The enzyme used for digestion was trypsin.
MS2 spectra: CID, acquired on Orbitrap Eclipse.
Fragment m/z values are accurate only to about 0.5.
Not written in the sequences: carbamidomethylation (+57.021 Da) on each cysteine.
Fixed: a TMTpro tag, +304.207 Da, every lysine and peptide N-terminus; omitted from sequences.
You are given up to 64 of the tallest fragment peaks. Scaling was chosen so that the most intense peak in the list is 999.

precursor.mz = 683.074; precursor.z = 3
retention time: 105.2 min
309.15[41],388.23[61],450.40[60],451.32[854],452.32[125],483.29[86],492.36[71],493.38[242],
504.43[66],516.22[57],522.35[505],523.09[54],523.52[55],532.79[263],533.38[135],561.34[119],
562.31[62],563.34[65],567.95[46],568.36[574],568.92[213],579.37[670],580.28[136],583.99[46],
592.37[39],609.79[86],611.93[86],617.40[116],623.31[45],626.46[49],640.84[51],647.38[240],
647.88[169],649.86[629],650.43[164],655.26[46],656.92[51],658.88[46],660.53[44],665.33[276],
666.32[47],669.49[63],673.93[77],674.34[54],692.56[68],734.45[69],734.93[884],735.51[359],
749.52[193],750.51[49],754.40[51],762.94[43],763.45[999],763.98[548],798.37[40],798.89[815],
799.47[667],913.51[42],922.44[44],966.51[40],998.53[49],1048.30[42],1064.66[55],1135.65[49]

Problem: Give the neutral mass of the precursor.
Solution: 2046.200 Da, which is the difference m/z − 1.00728 multiplied by 3.

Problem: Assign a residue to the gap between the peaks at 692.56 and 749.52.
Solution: Observed 56.96, residue mass 57.02, matched to glycine (G).

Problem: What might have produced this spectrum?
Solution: TAVLEFVAYGLGAK (confident, 99%)

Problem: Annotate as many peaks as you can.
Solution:
451.32 → y1
522.35 → y2
579.37 → y3
692.56 → y4
749.52 → y5
492.36 → y7²⁺
1064.66 → b7
532.79 → b7²⁺
1135.65 → b8
568.36 → b8²⁺
649.86 → b9²⁺
734.93 → b11²⁺
763.45 → b12²⁺
798.89 → b13²⁺
504.43 → y2-H2O
561.34 → y3-H2O
483.29 → b6²⁺ or y7-H2O²⁺
452.32 → y1 M+1
580.28 → y3 M+1
750.51 → y5 M+1